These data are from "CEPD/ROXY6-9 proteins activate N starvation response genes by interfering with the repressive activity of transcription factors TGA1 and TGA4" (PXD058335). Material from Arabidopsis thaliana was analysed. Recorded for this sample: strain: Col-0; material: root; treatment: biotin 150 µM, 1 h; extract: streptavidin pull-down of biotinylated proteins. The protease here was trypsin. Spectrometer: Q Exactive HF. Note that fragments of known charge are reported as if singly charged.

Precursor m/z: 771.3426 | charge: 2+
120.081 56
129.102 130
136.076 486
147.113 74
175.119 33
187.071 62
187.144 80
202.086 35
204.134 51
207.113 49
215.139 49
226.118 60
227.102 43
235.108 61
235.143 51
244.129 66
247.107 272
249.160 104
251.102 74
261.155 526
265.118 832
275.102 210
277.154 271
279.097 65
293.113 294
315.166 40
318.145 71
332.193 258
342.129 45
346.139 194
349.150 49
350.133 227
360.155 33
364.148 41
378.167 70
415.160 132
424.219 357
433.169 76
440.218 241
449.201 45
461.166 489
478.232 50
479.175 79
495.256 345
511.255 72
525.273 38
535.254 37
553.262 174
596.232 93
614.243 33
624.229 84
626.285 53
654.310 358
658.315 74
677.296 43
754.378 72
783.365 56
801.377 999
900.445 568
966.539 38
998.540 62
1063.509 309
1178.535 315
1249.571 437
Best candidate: EYADYVFTEYGGK
Assignment confidence: firm
Alternatives: none in contention
Modifications: none
Theoretical neutral mass: 1540.6722 Da
Mass error: -1.0 ppm
Explained intensity: 74%
Cleavages seen: 11 of 12
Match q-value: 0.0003
Observed mass: 1540.671 Da
Order taken from the database: E1-Y2
Peak assignments:
| m/z | ion |
|---|---|
| 147.113 | y1 |
| 204.134 | y2 |
| 261.155 | y3 |
| 424.219 | y4 |
| 553.262 | y5 |
| 654.310 | y6 |
| 801.377 | y7 |
| 900.445 | y8 |
| 1063.509 | y9 |
| 1178.535 | y10 |
| 1249.571 | y11 |
| 293.113 | b2 |
| 364.148 | b3 |
| 479.175 | b4 |
| 129.102 | y1-H2O |
| 244.129 | y3-NH3 |
| 535.254 | y5-H2O |
| 783.365 | y7-H2O |
| 275.102 | b2-H2O |
| 346.139 | b3-H2O |
| 461.166 | b4-H2O |
| 624.229 | b5-H2O |
| 265.118 | a2 |
| 187.071 | int AD |
| 207.113 | int YA-CO |
| 235.108 | int YA |
| 251.102 | int DY-CO |
| 279.097 | int DY |
| 350.133 | int YAD |
| 378.167 | int DYV |
| 449.201 | int ADYV |
| 511.255 | int YVFT |
| 120.081 | F immonium |
| 136.076 | Y immonium |